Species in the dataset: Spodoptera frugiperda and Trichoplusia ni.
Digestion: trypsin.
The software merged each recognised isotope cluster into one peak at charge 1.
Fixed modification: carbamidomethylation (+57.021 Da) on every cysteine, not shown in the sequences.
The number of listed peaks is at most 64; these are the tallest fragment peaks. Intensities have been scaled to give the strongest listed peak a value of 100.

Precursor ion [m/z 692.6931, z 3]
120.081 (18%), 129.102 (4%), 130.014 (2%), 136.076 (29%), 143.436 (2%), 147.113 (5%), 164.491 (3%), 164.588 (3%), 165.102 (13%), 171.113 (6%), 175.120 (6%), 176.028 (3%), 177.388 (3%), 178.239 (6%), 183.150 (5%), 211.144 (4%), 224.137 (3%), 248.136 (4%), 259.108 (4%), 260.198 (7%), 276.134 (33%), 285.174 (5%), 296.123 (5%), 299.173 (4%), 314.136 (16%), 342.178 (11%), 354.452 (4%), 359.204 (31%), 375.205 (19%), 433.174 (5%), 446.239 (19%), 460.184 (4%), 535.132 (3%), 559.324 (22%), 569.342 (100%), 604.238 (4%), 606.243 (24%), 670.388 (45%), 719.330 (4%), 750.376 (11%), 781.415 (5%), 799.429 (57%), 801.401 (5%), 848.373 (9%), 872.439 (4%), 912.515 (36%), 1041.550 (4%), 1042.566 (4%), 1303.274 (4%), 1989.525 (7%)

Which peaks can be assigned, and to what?
175.120 -> y1 +R | 359.204 -> y3 +PS | 569.342 -> y5 +PL | 285.174 -> y5²⁺ | 670.388 -> y6 +T | 799.429 -> y7 +E | 912.515 -> y8 +L | 1041.550 -> y9 +E | 276.134 -> b2 +FQ | 375.205 -> b3 +V | 446.239 -> b4 +A | 559.324 -> b5 +L | 342.178 -> y3-NH3 | 781.415 -> y7-H2O | 750.376 -> y13-H2O²⁺ | 259.108 -> b2-NH3 | 248.136 -> a2 | 171.113 -> internal-VA | 183.150 -> internal-LP-CO | 211.144 -> internal-LP | 296.123 -> internal-PTD-H2O | 299.173 -> internal-QVA | 314.136 -> internal-PTD | 606.243 -> internal-PTDYE | 120.081 -> imm. F | 136.076 -> imm. Y

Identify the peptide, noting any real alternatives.
FQVALPTDYELETPLPSR (99%)

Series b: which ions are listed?
b2, b3, b4 and b5.

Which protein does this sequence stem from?
Histone deacetylase 6 isoform X1 (LOC113502051, A0A7E5WEV6, Trichoplusia ni), residues 871 to 888.

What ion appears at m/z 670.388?
What appears at m/z 670.388 is y6, namely the last 6 residues (TPLPSR), charge 1+.